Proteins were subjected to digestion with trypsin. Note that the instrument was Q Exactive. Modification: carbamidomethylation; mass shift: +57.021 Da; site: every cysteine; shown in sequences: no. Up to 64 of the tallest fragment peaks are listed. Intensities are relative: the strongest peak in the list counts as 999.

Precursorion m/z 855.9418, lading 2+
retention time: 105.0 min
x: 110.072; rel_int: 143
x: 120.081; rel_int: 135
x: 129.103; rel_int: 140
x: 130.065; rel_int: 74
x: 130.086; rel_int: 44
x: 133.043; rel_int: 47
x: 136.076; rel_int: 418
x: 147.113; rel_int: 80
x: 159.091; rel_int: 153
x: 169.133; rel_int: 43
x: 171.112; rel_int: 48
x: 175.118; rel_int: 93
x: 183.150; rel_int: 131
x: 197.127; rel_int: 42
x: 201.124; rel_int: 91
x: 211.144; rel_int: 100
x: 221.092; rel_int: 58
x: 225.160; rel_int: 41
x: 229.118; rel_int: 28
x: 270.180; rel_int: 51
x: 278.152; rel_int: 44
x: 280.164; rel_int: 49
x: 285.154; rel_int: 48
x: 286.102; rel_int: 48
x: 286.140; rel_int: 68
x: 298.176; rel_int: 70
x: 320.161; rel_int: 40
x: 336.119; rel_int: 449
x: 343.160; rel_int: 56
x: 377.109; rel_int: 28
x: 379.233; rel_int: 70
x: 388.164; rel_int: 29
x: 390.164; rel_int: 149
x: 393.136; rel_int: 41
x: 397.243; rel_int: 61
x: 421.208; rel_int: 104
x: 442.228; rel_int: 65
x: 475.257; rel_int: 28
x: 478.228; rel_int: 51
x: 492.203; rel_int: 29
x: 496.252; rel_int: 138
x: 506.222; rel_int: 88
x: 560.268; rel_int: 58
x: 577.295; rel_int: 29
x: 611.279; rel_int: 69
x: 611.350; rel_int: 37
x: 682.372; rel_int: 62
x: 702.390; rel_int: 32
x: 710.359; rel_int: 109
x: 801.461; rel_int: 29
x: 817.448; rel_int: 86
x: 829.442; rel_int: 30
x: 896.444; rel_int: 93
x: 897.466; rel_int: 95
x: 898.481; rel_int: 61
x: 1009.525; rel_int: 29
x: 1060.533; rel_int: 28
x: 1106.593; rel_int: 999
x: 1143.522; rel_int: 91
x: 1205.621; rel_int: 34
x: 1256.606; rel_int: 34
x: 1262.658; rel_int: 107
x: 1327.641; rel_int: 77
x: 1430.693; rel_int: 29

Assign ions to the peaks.
147.113 [y1+] | 278.152 [y2+] | 496.252 [y4+] | 611.279 [y5+] | 710.359 [y6+] | 896.444 [y8+] | 1009.525 [y9+] | 1106.593 [y10+] | 1262.658 [y12+] | 221.092 [b2+] | 336.119 [b3+] | 506.222 [b5+] | 129.103 [y1-H2O+] | 130.086 [y1-NH3+] | 478.228 [a5+] | 169.133 [int(VP-CO)] | 171.112 [int(IG)] | 183.150 [int(PL-CO)] | 197.127 [int(VP)] | 201.124 [int(LS)] | 211.144 [int(PL)] | 229.118 [int(DI)] | 270.180 [int(IGV)] | 280.164 [int(PLS-H2O)] | 286.140 [int(GDI)] | 298.176 [int(PLS)] | 343.160 [int(GDIG)] | 397.243 [int(VPLS)] | 120.081 [immonium F] | 136.076 [immonium Y]

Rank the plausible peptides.
#1 YGDIGVPLSVVDAFMK [confident]

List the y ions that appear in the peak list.
y1, y2, y4, y5, y6, y8, y9, y10 and y12.